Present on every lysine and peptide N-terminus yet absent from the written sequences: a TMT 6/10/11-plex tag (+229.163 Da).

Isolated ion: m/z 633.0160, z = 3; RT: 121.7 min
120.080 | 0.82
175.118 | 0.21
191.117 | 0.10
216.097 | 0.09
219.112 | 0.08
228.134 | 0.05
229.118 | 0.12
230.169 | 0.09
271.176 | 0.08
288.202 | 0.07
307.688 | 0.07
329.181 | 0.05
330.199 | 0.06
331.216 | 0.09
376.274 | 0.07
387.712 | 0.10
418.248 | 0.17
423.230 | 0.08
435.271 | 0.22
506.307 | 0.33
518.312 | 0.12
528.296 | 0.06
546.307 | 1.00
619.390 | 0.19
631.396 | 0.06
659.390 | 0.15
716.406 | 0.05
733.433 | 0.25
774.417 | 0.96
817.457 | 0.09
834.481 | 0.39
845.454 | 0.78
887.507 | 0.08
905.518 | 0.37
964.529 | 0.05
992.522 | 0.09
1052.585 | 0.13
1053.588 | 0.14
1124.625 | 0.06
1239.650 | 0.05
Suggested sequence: TSQIDAFATNLAFLR
Reliability: 0.99
Monoisotopic mass: 1896.0308 Da
Mass error: -2.4 ppm
Backbone bonds with an ion: 14 of 14
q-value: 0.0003
Protein: Multiple inositol polyphosphate phosphatase 1 (Mipp2, O96420)
Protein's organism: Drosophila melanogaster
Observed mass: 1896.026 Da
Order taken from the database: none
Peak identities:
y1 +R	175.118
y2 +L	288.202
y3 +F	435.271
y4 +A	506.307
y5 +L	619.390
y6 +N	733.433
y7 +T	834.481
y8 +A	905.518
y9 +F	1052.585
b1 +T	331.216
b2 +S	418.248
b3 +Q	546.307
b4 +I	659.390
b5 +D	774.417
b6 +A	845.454
b7 +F	992.522
y2-17	271.176
y6-17	716.406
y7-17	817.457
y8-18	887.507
b3-18	528.296
a3	518.312
a4	631.396
a7	964.529
internal AF-28	191.117
internal SQ	216.097
internal AF	219.112
internal NL	228.134
internal ID	229.118
internal SQI	329.181
F immonium	120.080
intact tag	230.169
y9+i	1053.588

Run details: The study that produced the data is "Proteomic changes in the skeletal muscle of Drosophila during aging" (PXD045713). The sample material stems from Drosophila melanogaster. Conditions of this sample: run type: fraction series; strain: w1118; material: thorax (skeletal muscle), male; mixed conditions: age 1 week and 8 weeks; fraction: 4. Digestion was done with trypsin. Instrument and fragmentation method: Orbitrap Fusion, HCD.